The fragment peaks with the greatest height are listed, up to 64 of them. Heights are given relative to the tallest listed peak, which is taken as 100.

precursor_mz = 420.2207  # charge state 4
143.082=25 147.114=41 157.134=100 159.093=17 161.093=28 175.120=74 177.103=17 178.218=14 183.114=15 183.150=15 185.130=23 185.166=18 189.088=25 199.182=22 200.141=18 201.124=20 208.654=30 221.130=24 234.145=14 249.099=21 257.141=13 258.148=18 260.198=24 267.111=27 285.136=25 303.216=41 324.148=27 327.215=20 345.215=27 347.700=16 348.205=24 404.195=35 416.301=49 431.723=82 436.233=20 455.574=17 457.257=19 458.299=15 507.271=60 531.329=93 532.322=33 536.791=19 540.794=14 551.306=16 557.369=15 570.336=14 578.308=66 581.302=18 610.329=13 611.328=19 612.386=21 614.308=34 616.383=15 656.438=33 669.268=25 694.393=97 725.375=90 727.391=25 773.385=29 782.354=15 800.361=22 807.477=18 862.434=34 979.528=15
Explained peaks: 175.120 (y1) | 303.216 (y2) | 416.301 (y3) | 208.654 (y3++) | 531.329 (y4) | 694.393 (y5) | 347.700 (y5++) | 807.477 (y6) | 979.528 (y7) | 540.794 (y8++) | 455.574 (y10+++) | 185.130 (b2) | 200.141 (y3-NH3++) | 157.134 (a2)
First choice: ALEHFTD(cam)LYDIKR, 0.80
Observed mass: 1676.854 Da

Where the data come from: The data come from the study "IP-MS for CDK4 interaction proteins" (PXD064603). Sample origin: Homo sapiens. Sample details: strain: HEK-293T; material: cells; genotype: Flag empty vector; treatment: anti-Flag immunoprecipitation; time: 48 h after transfection; extract: Flag M2-agarose pull-down, SDS-PAGE. The proteins had been digested by trypsin. The spectra come from Orbitrap Fusion Lumos, and fragmentation was by HCD.